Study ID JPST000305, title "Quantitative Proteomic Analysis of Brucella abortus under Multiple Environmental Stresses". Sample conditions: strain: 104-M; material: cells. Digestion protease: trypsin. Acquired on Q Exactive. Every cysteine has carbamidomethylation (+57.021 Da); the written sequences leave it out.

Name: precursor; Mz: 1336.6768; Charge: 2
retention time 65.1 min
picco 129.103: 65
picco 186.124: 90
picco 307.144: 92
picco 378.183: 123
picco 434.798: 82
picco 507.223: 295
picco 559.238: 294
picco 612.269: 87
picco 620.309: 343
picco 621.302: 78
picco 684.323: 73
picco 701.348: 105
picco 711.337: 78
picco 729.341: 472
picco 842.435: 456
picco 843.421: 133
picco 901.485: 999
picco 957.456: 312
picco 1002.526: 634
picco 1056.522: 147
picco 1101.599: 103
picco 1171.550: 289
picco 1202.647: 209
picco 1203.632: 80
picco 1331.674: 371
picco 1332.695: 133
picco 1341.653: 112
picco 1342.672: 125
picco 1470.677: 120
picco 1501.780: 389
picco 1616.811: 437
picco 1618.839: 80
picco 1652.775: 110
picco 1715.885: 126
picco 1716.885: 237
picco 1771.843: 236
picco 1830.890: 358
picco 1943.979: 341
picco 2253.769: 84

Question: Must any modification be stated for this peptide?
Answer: No, nothing to report.

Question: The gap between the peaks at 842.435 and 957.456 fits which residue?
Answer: The gap comes to 115.021. The residue that fits is aspartate (D), residue mass 115.027.

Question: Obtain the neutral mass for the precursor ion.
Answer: The expression (m/z − 1.00728) × 2 evaluates to 2671.339 Da.

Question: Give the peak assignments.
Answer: y2 (307.144); y3 (378.183); y4 (507.223); y5 (620.309); y8 (901.485); y9 (1002.526); y10 (1101.599); y11 (1202.647); y12 (1331.674); y14 (1501.780); y15 (1616.811); y16 (1715.885); y17 (1830.890); y18 (1943.979); b2 (186.124); b5 (559.238); b7 (729.341); b8 (842.435); b9 (957.456); b10 (1056.522); b11 (1171.550); b13 (1341.653); b14 (1470.677); b17 (1771.843); y1-H2O (129.103); b6-H2O (612.269); b7-H2O (711.337); b16-H2O (1652.775); a7 (701.348); y16 iso1 (1716.885)

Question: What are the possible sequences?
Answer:
* GKEEDAVIDVDGIETVTPAIIEACK (high, 99%)

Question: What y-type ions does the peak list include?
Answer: y2, y3, y4, y5, y8, y9, y10, y11, y12, y14, y15, y16, y17 and y18.

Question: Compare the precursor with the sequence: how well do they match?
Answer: Theory gives m/z 1336.6704; the error is then +4.8 ppm.

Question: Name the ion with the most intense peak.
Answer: m/z 901.485 is assigned as y8, that is, the last 8 residues (PAIIEACK), charge 1+.